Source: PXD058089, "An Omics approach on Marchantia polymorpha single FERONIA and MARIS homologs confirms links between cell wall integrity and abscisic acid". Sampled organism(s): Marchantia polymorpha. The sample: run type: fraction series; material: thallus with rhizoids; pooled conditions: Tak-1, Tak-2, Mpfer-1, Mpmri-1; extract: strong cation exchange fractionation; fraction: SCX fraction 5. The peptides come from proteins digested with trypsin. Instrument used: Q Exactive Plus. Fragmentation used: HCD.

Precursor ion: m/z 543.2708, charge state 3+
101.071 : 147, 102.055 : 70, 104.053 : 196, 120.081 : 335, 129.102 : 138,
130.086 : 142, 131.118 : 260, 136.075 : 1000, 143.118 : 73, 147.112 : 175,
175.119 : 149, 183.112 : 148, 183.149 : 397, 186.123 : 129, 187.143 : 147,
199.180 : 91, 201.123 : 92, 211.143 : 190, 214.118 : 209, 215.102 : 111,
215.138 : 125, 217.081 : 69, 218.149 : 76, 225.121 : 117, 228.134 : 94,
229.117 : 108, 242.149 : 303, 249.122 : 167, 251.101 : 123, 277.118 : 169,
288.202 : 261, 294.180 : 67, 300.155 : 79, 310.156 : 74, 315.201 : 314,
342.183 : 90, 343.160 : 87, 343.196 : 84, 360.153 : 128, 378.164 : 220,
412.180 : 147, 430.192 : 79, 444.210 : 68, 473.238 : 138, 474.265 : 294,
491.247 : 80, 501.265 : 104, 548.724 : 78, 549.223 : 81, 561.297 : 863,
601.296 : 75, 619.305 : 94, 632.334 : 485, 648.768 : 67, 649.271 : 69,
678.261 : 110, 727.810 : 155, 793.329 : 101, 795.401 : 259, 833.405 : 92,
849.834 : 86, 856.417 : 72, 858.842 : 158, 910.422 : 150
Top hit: FETIQVDYASGELR (confidence 0.99)
Modifications: none; Chemical formula: C72H110N18O25; Theoretical neutral mass: 1626.7890 Da; Explained intensity: 57%; Backbone bonds with an ion: 11 of 13; Neutral mass: 1626.791 Da; Residues whose order the peaks leave open: F1-E2, G11-E12
Fragment assignments:
- imm. Y, 136.075
- y5, 561.297
- y6, 632.334
- imm. F, 120.081
- IQ internal, 242.149
- y4, 474.265
- y2, 288.202
- y7, 795.401
- b3, 378.164
- b2, 277.118
- a2, 249.122
- y8, 910.422
- y1, 175.119
- TI-CO internal, 187.143
- imm. Q, 101.071
- b4-H2O, 473.238
- b3-H2O, 360.153
- TI internal, 215.138
- VD internal, 215.102
- b5, 619.305
- QV internal, 228.134
- b7, 833.405
- QVD internal, 343.160
- TIQ internal, 343.196
- b4, 491.247
- GEL internal, 300.155
- b5-H2O, 601.296
- imm. E, 102.055